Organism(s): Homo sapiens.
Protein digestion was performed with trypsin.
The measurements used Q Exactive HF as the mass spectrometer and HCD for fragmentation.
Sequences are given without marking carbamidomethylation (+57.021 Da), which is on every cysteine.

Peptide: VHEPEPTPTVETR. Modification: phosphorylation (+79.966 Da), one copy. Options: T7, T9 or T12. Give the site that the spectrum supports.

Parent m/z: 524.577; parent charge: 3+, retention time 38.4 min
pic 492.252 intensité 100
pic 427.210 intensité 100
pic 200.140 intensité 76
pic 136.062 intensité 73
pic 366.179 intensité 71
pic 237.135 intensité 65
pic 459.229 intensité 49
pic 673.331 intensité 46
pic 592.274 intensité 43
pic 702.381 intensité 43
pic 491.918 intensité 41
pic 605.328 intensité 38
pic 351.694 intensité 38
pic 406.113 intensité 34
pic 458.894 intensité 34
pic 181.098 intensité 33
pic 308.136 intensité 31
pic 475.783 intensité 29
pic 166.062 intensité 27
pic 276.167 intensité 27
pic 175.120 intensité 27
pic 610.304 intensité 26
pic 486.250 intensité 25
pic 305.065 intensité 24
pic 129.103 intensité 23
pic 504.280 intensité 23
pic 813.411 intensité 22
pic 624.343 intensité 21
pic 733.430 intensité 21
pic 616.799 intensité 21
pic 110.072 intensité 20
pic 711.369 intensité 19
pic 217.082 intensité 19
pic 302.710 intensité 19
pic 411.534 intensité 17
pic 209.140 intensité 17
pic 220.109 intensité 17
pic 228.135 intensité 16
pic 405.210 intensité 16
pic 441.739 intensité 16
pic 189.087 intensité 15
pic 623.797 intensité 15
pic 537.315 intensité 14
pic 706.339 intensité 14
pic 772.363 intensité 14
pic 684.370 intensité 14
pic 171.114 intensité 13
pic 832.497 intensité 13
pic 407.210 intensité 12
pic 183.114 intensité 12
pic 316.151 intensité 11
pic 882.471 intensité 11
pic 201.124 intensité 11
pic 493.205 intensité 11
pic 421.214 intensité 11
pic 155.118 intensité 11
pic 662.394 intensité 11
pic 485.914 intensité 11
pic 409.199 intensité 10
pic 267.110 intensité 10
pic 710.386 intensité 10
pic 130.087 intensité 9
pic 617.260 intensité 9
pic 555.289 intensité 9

Assigned site T7: VHEPEPT[+79.9663]PTVETR. The evidence from y6^2+ at 351.694, y5 at 605.328 and y6 at 702.381 fits T7 and not T9. Localization to T7 is in line with y6^2+ at 351.694, y5 at 605.328 and y6 at 702.381; localization to T12 is not.

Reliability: very strong
Labelled peaks:
110.07: Imm-H
175.12: y1
209.14: a2
237.14: b2
276.17: y2
351.69: y6^2+
366.18: b3
405.21: y3
441.74: y8-98^2+
491.92: precursor-98^3+
493.21: int. HEPE
504.28: y4
592.27: b5
605.33: y5
684.37: y6-18
702.38: y6
772.36: b7-98
882.47: y8-98